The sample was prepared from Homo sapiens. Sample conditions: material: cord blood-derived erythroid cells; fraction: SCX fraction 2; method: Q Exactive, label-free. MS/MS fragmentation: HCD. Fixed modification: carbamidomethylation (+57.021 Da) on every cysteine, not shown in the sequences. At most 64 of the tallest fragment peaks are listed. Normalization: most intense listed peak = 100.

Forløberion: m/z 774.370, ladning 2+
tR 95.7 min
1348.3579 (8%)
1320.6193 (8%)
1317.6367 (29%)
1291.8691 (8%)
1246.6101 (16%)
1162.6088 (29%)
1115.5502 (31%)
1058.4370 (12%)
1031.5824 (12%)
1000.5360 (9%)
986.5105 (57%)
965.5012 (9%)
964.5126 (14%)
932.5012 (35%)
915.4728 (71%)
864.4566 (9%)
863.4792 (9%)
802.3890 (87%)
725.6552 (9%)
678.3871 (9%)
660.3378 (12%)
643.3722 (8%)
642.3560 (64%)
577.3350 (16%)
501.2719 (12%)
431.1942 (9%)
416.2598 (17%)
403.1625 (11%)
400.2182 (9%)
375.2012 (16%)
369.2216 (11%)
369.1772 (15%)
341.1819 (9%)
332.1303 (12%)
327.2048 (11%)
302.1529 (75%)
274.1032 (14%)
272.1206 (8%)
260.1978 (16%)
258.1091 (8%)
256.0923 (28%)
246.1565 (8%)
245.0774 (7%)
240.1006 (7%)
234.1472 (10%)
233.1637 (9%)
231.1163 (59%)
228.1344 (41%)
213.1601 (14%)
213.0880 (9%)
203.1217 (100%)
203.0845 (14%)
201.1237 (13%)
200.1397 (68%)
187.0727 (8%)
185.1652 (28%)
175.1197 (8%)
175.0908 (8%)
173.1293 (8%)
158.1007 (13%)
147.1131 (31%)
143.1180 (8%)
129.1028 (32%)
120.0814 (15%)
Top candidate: MVAMEAICPEGIAR
Reliability: secure
Modifications: only the fixed ones
Formula: C64H110N18O20S3
Share of listed intensity explained: 50%
Backbone bonds with an ion: 10 of 13
Protein: Transcription factor Sp1 (SP1, P08047)
Residues: 748-761
Species: Homo sapiens
Precursor neutral mass: 1546.725 Da
Order taken from the database: M1-V2, P9-E10, G11-I12
Fragment ions: 175.0908 -> int(AM-CO) | 175.1197 -> y1+ | 187.0727 -> int(EG) | 203.0845 -> int(AM) | 203.1217 -> a2+ | 231.1163 -> b2+ | 246.1565 -> y2+ | 302.1529 -> b3+ | 332.1303 -> int(AME) | 403.1625 -> int(AMEA) | 416.2598 -> y4+ | 431.1942 -> int(VAME) | 642.3560 -> y6+ | 802.3890 -> y7+ | 915.4728 -> y8+ | 986.5105 -> y9+ | 1115.5502 -> y10+ | 1246.6101 -> y11+ | 1317.6367 -> y12+